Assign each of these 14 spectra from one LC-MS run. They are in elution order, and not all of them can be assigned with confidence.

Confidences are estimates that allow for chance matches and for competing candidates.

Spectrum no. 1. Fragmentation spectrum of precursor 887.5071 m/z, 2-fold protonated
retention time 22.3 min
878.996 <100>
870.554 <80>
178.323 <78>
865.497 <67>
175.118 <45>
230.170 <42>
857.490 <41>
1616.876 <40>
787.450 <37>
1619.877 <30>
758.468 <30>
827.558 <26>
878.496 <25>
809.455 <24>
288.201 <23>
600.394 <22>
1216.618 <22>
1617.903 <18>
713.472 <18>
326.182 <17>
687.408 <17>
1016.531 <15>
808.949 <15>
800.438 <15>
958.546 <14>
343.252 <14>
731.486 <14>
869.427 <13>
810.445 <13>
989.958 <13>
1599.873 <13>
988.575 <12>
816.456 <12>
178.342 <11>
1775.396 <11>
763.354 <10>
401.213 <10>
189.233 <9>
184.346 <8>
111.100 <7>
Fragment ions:
ion	m/z
y1+	175.118
whole tag	230.170
y3+	401.213
b8++	687.408
y4+	758.468
y9++	787.450
b10++	800.438
b5+	816.456
precursor-H2O++	878.496
precursor-NH3++	878.996
y6+	958.546
b7+	1016.531
y8+	1216.618
b10+	1599.873
Top hit: TVK(tmt)EEAEK(tmt)PER, probability 0.99
Theoretical neutral mass: 1773.0038 Da
Cleavages seen: 6 of 10
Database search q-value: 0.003
Taxon: Homo sapiens

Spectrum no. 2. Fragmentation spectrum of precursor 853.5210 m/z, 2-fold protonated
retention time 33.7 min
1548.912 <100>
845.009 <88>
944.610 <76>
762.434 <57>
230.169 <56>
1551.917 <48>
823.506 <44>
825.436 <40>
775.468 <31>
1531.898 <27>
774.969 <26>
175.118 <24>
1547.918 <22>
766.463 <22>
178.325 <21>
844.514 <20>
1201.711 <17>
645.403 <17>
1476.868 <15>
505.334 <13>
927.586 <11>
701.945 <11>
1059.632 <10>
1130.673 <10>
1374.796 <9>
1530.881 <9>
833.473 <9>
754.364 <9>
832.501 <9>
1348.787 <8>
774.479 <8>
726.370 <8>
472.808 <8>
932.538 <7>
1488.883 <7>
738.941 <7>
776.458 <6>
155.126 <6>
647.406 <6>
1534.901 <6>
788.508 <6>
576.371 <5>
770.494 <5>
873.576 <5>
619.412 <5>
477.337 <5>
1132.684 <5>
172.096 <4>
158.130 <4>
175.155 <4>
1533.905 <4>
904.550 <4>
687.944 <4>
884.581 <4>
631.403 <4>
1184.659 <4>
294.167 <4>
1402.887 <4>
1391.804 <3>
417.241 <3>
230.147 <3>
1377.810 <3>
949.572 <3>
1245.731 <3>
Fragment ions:
ion	m/z
y1+	175.118
whole tag	230.169
y3+	417.241
y6++	472.808
a2+	477.337
b2+	505.334
b3+	576.371
a4+	619.412
b8++	645.403
b4+	647.406
b9++	701.945
b5+	762.434
b10++	766.463
b6+	833.473
precursor-H2O++	844.514
precursor-NH3++	845.009
y5+	873.576
a7+	904.550
y6-NH3+	927.586
b7+	932.538
y6+	944.610
y7+	1059.632
y8+	1130.673
y9+	1201.711
y10+	1348.787
b9+	1402.887
Top hit: K(tmt)FAADAVK(tmt)LER, probability 0.60 / (tmt)-KFAADAVK(tmt)LER, probability 0.35
The doubt is over which residue is modified.
Taxon: Homo sapiens

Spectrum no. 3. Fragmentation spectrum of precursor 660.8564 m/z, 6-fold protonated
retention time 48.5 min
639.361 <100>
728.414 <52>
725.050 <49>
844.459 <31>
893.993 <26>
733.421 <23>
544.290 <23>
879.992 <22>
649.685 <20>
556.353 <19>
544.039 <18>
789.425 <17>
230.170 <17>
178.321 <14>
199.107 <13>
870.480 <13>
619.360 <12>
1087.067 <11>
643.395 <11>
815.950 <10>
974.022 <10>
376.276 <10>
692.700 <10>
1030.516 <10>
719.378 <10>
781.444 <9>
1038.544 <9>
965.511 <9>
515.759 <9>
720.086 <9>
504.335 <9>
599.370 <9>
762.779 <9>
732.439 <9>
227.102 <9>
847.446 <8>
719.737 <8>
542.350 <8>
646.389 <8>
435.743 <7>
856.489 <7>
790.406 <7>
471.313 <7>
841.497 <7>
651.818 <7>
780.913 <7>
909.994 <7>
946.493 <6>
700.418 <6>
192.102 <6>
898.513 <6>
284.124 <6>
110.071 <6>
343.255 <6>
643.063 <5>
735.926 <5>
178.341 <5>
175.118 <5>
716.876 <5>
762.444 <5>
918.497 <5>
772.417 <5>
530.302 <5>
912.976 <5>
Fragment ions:
ion	m/z
immonium H	110.071
y1+	175.118
PT internal	199.107
PE internal	227.102
whole tag	230.170
PEG internal	284.124
b1+	343.255
b2+	471.313
b3+	542.350
b4+	599.370
y17+++	649.685
y18+++	692.700
a5+	700.418
y12-NH3++	716.876
y19+++	725.050
b5+	728.414
y6-NH3+	772.417
y13-NH3++	780.913
b11++	815.950
b6+	841.497
b12++	844.459
b13++	893.993
b7+	898.513
y15++	909.994
y17-NH3++	965.511
y17++	974.022
y18++	1038.544
y19++	1087.067
Top hit: (tmt)-IQAGEIGEMK(tmt)DGVPEGAQLQGPVHRNPTYRPR picked at isotope +1, probability 0.99
Theoretical neutral mass: 3958.1001 Da
Cleavages seen: 14 of 31
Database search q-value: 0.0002
Taxon: Homo sapiens

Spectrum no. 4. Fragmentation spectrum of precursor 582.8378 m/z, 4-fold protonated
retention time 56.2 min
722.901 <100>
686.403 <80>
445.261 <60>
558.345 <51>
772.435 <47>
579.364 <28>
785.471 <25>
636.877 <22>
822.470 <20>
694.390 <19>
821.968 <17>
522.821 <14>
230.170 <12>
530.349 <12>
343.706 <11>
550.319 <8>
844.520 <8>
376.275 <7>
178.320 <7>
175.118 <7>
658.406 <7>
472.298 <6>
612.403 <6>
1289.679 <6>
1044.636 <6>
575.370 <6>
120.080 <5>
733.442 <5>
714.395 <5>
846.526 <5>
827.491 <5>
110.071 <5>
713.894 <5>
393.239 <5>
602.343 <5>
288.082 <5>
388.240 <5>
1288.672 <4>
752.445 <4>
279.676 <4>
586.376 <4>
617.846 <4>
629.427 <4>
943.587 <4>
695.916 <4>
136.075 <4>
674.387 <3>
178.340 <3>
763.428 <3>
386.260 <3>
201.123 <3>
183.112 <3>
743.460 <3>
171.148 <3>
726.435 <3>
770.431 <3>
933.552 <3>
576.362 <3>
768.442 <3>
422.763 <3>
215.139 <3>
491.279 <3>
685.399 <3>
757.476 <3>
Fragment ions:
ion	m/z
y1+	175.118
TV-H2O internal	183.112
TV internal	201.123
LT internal	215.139
whole tag	230.170
GDD internal	288.082
b2+	388.240
y5++	422.763
b3+	445.261
y6++	472.298
y7++	522.821
a4+	530.349
b4+	558.345
y8++	579.364
y3-NH3+	612.403
y3+	629.427
y9++	636.877
a5+	658.406
b5+	686.403
y10++	694.390
y11-H2O++	713.894
y11-NH3++	714.395
y11++	722.901
a6+	757.476
y12-H2O++	763.428
b6-NH3+	768.442
y12++	772.435
b6+	785.471
y13++	821.968
y13++ iso1	822.470
y5-NH3+	827.491
y5+	844.520
y6+	943.587
y7+	1044.636
Top hit: (tmt)-SAGIQVVGDDLTVTNPK(tmt)R, probability 0.99
Theoretical neutral mass: 2327.3215 Da
Cleavages seen: 14 of 17
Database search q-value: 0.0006
Taxon: Homo sapiens
Specificity: one end was not made by the enzyme

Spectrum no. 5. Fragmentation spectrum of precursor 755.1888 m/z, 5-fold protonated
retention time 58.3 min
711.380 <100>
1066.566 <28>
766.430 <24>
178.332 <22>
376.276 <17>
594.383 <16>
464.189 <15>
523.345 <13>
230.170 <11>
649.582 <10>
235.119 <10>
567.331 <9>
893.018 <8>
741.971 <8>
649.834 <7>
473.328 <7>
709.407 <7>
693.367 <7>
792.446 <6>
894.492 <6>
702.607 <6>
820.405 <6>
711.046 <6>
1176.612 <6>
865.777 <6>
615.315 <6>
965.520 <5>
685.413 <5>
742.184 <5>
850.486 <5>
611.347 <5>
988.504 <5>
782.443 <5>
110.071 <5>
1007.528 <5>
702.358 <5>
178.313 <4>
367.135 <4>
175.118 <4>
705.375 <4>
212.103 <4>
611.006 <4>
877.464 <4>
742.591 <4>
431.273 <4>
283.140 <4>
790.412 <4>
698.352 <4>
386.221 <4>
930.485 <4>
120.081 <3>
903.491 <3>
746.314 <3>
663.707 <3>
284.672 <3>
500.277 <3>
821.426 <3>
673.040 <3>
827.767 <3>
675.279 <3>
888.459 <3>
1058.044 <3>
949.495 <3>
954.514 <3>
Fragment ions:
ion	m/z
immonium H	110.071
immonium F	120.081
PN internal	212.103
whole tag	230.170
PH internal	235.119
PNA internal	283.140
HND internal	367.135
y1+	376.276
b4++	386.221
DPHN internal	464.189
b6++	500.277
y2+	523.345
b10+++	567.331
y3+	594.383
b11+++	611.006
b8++	615.315
b12+++	673.040
y4+	709.407
b13+++	711.380
y5+	766.430
K(tmt)MWD internal	790.412
y13++	820.405
b10++	850.486
b17+++	865.777
y6-NH3+	877.464
y6+	894.492
y7+	965.520
b13-NH3++	1058.044
b13++	1066.566
y9+	1176.612
Top hit: (tmt)-RQQEVETELK(tmt)MWDPHNDPNAQGDAFK(tmt) picked at isotope +1, probability 0.99
Theoretical neutral mass: 3769.9091 Da
Cleavages seen: 15 of 25
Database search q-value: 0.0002
Taxon: Homo sapiens

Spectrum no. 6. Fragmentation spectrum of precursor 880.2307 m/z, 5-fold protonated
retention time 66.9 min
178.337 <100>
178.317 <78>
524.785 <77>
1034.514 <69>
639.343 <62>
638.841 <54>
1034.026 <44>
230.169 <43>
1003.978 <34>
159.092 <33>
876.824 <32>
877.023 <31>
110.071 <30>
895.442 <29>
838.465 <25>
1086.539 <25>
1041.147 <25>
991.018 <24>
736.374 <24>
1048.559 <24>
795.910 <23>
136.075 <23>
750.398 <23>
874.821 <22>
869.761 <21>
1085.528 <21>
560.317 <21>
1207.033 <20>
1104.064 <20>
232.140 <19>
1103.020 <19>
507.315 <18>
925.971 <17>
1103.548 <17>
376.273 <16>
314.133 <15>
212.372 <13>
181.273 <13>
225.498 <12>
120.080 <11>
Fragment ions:
ion	m/z
immonium H	110.071
immonium F	120.080
immonium W	159.092
whole tag	230.169
PTD internal	314.133
y1+	376.273
y2+	507.315
b7++	524.785
b9++	638.841
b9++ iso1	639.343
y5+	750.398
b14++	895.442
y12++	925.971
y14++	1034.026
b7+	1048.559
Top hit: (tmt)-REFITGDVEPTDAESEWHSENEEEEK(tmt)LAGDMK(tmt) picked at isotope +2, probability 0.90
Theoretical neutral mass: 4394.1105 Da
Cleavages seen: 8 of 31
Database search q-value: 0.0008
Taxon: Homo sapiens

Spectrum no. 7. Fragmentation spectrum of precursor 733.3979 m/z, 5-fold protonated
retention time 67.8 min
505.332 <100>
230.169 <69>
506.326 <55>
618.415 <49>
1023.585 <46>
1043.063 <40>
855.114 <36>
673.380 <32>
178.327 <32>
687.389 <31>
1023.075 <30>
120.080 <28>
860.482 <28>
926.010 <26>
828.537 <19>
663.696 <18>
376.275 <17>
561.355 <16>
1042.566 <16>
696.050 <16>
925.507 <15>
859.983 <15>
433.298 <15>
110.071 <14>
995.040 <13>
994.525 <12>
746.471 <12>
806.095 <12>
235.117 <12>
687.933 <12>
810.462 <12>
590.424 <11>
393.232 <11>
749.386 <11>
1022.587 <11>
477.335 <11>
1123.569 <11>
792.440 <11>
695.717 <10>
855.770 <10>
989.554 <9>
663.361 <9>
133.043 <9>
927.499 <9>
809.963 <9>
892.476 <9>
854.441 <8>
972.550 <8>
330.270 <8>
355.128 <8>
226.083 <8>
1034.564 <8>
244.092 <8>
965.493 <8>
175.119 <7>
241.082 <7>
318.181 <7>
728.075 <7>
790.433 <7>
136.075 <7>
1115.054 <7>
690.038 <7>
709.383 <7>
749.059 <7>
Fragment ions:
ion	m/z
immonium H	110.071
immonium F	120.080
immonium C(cam)	133.043
whole tag	230.169
IFG internal	318.181
a1+	330.270
y1+	376.275
y2+	433.298
a2+	477.335
b2+	505.332
y3+	561.355
a3+	590.424
b3+	618.415
b4+	746.471
b11++	790.433
y18+++	854.441
y11++	859.983
y11++ iso1	860.482
y12++	925.507
y12++ iso1	926.010
b6-NH3+	972.550
b6+	989.554
y14++	1042.566
y14++ iso1	1043.063
Top hit: K(tmt)FIQENIFGIC(cam)PHMTEDNK(tmt)DLIQGK(tmt), probability 0.85
Theoretical neutral mass: 3661.9569 Da
Cleavages seen: 11 of 24
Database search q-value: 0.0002
Taxon: Homo sapiens

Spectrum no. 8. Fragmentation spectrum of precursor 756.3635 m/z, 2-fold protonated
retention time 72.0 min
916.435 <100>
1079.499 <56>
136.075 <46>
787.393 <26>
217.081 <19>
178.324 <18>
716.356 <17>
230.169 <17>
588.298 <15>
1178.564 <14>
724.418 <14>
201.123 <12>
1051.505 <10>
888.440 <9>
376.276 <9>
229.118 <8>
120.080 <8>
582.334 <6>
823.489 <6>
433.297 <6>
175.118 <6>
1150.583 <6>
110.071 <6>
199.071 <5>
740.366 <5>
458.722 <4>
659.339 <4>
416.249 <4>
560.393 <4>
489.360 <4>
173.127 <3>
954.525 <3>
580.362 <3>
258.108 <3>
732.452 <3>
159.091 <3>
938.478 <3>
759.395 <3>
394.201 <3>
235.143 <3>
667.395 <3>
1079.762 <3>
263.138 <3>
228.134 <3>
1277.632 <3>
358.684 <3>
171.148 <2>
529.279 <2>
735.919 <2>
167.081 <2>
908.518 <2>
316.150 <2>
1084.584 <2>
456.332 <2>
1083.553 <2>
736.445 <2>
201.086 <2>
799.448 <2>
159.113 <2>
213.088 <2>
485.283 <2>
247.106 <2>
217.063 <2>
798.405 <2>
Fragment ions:
ion	m/z
immonium Y	136.075
immonium W	159.091
AE internal	201.086
VE-CO internal	201.123
y2-H2O+	217.081
VE internal	229.118
whole tag	230.169
YV-CO internal	235.143
GAE internal	258.108
YV internal	263.138
y3-H2O+	316.150
b1+	416.249
b3+	588.298
b4+	659.339
b5+	716.356
a6+	759.395
b6+	787.393
a7+	888.440
b7+	916.435
a8+	1051.505
b8+	1079.499
b9+	1178.564
b10+	1277.632
Top hit: (tmt)-WGDAGAEYVVES, probability 0.99
Theoretical neutral mass: 1510.7143 Da
Cleavages seen: 9 of 11
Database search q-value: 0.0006
Taxon: Homo sapiens
Specificity: one end was not made by the enzyme

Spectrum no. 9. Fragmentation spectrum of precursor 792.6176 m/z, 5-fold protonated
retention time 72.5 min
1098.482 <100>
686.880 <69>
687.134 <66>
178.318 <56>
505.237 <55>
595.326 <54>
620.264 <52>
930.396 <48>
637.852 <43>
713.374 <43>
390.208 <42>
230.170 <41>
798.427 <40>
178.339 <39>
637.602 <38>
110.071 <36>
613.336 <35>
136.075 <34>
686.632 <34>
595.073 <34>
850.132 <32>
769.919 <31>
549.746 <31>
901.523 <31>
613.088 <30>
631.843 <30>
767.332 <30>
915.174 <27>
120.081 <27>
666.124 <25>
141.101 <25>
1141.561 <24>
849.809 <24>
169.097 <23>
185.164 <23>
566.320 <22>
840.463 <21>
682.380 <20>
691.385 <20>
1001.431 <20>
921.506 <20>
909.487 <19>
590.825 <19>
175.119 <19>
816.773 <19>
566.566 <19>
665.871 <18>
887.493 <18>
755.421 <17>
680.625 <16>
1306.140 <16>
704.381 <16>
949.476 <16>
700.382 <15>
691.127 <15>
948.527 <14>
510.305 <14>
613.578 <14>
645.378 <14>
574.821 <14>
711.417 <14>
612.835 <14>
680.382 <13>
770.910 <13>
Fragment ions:
ion	m/z
immonium H	110.071
immonium F	120.081
immonium Y	136.075
y1+	175.119
whole tag	230.170
y3+	390.208
y4+	505.237
b5++	510.305
y9++	549.746
b6++	574.821
y5+	620.264
b7++	631.843
b8++	713.374
y6+	767.332
b9++	769.919
b10++	798.427
y7+	930.396
y8+	1001.431
y9+	1098.482
Top hit: (tmt)-MK(tmt)ETAENYLGHTAK(tmt)NAVITVPAYFN(deam)DSQR picked at isotope +2, probability 0.85
Theoretical neutral mass: 3956.0711 Da
Cleavages seen: 14 of 28
Taxon: Homo sapiens

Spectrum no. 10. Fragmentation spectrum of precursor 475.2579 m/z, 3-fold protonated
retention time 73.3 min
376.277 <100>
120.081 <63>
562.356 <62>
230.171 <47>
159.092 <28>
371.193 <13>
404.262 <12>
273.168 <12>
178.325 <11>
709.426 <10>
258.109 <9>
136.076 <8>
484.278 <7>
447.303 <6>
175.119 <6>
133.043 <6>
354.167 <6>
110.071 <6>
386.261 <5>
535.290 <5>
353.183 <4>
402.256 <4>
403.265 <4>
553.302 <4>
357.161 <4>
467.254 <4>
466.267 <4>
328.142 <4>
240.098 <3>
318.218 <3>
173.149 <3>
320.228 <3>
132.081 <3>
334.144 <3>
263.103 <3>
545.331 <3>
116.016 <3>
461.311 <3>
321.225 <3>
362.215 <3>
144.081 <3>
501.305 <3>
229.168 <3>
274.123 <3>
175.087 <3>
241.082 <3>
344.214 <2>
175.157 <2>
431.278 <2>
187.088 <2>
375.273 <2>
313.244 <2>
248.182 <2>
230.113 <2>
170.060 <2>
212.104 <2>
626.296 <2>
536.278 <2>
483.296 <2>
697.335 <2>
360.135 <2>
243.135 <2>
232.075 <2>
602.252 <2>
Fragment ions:
ion	m/z
immonium F	120.081
immonium C(cam)	133.043
immonium W	159.092
a2+	230.113
whole tag	230.171
C(cam)A internal	232.075
b2-H2O+	240.098
b2-NH3+	241.082
EL internal	243.135
b2+	258.109
y2-NH3++	273.168
LC(cam) internal	274.123
b3-H2O+	353.183
b3-NH3+	354.167
b3+	371.193
y1+	376.277
b4-H2O+	466.267
b4-NH3+	467.254
b4+	484.278
y2-NH3+	545.331
y2+	562.356
b5-H2O+	626.296
b6-H2O+	697.335
y3+	709.426
Top hit: QELLC(cam)AFWK(tmt), probability 0.99
Theoretical neutral mass: 1422.7532 Da
Cleavages seen: 6 of 8
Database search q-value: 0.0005
Taxon: Homo sapiens

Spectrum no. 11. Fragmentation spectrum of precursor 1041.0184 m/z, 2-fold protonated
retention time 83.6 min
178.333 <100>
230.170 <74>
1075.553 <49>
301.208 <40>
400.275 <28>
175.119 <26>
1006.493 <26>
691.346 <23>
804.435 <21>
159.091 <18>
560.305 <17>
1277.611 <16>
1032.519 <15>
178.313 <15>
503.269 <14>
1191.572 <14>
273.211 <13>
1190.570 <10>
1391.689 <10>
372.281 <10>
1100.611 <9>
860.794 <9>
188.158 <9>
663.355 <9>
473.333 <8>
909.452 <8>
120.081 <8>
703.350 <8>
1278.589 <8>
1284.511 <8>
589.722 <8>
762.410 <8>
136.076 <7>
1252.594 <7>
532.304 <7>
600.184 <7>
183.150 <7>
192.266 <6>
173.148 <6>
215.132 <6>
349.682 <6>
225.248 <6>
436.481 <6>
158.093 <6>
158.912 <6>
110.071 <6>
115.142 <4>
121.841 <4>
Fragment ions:
ion	m/z
y1-NH3+	158.093
immonium W	159.091
y1+	175.119
whole tag	230.170
a1+	273.211
b1+	301.208
a2+	372.281
b2+	400.275
y4+	503.269
a3+	532.304
b3+	560.305
a4+	663.355
b4+	691.346
y6+	703.350
b5+	804.435
b7+	1006.493
precursor-NH3++	1032.519
y10+	1075.553
y11+	1190.570
y11+ iso1	1191.572
y12+	1277.611
Top hit: (tmt)-AVC(cam)MLSN(deam)TTAVAEAWAR, probability 0.99
Theoretical neutral mass: 2080.0284 Da
Cleavages seen: 10 of 16
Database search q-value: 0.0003
Taxon: Homo sapiens

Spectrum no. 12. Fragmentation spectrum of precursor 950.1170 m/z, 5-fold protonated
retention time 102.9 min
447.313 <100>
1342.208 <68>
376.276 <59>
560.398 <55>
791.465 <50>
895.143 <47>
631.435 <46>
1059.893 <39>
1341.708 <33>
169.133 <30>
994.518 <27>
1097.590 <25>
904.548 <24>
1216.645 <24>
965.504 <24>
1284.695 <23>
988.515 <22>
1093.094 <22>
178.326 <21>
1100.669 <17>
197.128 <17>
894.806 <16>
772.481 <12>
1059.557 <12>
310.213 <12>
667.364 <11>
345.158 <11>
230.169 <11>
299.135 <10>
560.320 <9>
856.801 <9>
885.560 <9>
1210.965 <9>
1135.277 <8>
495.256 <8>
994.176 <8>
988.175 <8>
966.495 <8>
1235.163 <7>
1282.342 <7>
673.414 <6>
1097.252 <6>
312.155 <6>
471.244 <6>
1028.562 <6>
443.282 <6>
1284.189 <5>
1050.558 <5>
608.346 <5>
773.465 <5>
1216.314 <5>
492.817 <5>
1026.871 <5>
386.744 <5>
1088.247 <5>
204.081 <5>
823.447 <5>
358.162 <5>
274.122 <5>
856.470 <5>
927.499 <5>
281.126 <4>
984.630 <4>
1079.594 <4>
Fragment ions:
ion	m/z
PV-CO internal	169.133
PV internal	197.128
whole tag	230.169
LC(cam) internal	274.122
PNS-H2O internal	281.126
PNS internal	299.135
PVL internal	310.213
VDP internal	312.155
LC(cam)A internal	345.158
LED internal	358.162
y1+	376.276
b5++	386.744
b6++	443.282
y2+	447.313
LLED internal	471.244
b7++	492.817
PNSPV internal	495.256
b3+	560.320
y3+	560.398
y9++	608.346
y4+	631.435
PVLLED internal	667.364
b4+	673.414
b5+	772.481
y5+	791.465
b20+++	823.447
b21+++	856.470
b21+++ iso1	856.801
b6+	885.560
b22+++	894.806
b22+++ iso1	895.143
y6+	904.548
b7+	984.630
b25+++	994.176
b25+++ iso1	994.518
b27+++	1059.557
b27+++ iso1	1059.893
b18++	1093.094
b28+++	1097.252
y8+	1100.669
b31+++	1216.314
b21++	1284.189
b22++	1341.708
b22++ iso1	1342.208
Top hit: SK(tmt)DIVLVAYSALGSHREEPWVDPNSPVLLEDPVLC(cam)ALAK(tmt), probability 0.99
Theoretical neutral mass: 4745.5508 Da
Cleavages seen: 20 of 38
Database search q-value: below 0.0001

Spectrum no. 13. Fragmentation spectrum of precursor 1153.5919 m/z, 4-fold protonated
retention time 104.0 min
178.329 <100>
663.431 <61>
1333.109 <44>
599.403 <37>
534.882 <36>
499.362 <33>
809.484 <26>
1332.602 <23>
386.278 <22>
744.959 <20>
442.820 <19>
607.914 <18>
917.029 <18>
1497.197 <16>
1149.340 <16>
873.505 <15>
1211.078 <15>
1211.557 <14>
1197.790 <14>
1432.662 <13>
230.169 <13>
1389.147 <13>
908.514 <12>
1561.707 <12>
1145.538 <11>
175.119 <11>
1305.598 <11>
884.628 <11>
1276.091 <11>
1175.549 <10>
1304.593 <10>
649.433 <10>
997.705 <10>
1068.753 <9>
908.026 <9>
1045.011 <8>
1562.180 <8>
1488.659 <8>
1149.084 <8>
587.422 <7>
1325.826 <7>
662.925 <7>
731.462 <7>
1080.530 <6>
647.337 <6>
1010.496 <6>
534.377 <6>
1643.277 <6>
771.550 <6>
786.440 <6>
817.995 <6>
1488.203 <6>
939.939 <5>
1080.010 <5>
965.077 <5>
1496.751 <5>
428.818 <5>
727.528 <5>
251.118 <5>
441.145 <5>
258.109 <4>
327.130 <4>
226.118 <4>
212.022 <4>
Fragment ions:
ion	m/z
y1+	175.119
whole tag	230.169
EQ internal	258.109
b3++	386.278
b4++	442.820
b5++	499.362
b6++	534.882
b1+	587.422
b7++	599.403
y5+	647.337
b8++	663.431
b9++	744.959
b3+	771.550
b10++	809.484
b11++	873.505
b4+	884.628
b12-H2O++	908.026
b12-NH3++	908.514
b12++	917.029
b13-NH3++	965.077
b5+	997.705
b6+	1068.753
y19++	1080.010
y20++	1145.538
y10+	1175.549
b7+	1197.790
y21++	1211.078
y11+	1304.593
y11+ iso1	1305.598
y23++	1332.602
y23++ iso1	1333.109
y24++	1389.147
y25++	1432.662
y26-NH3++	1488.203
Top hit: (tmt)-K(tmt)LAILAEQYEQSINEMMASQALRLDEAQEAEC(cam)QALR picked at isotope +2, probability 0.95
Theoretical neutral mass: 4608.3392 Da
Cleavages seen: 19 of 35
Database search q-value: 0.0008
Taxon: Homo sapiens

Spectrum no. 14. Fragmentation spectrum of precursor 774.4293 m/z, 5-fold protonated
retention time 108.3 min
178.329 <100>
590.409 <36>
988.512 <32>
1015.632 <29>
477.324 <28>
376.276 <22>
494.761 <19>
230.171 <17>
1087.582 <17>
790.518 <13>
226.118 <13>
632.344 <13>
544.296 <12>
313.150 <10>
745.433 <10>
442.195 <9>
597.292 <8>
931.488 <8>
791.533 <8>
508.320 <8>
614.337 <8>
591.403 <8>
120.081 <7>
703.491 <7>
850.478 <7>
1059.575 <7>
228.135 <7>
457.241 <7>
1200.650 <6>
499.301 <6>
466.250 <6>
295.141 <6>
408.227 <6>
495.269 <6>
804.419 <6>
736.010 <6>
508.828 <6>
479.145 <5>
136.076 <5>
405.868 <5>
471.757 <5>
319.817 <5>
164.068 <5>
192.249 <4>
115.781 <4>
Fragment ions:
ion	m/z
PQ internal	226.118
LN internal	228.135
whole tag	230.171
PQS-H2O internal	295.141
PQS internal	313.150
y1+	376.276
y2+	477.324
y7++	508.320
y3+	590.409
b4-H2O+	614.337
b4+	632.344
y4+	703.491
b5+	745.433
y5+	790.518
b7+	931.488
b8+	988.512
y7+	1015.632
b9+	1087.582
b10+	1200.650
Top hit: (tmt)-EATTLAN(deam)GVLASLNLPAAIEDVSGDTVPQSILTK(tmt), probability 0.85
Theoretical neutral mass: 3867.1134 Da
Cleavages seen: 12 of 33
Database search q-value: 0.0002
Taxon: Homo sapiens

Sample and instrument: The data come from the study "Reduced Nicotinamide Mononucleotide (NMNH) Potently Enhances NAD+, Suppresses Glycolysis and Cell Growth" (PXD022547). The sample analysed here came from Homo sapiens. Recorded for this sample: material: cultured cells. The enzyme used for digestion was trypsin. Note that the data were acquired on Orbitrap Fusion Lumos with HCD fragmentation.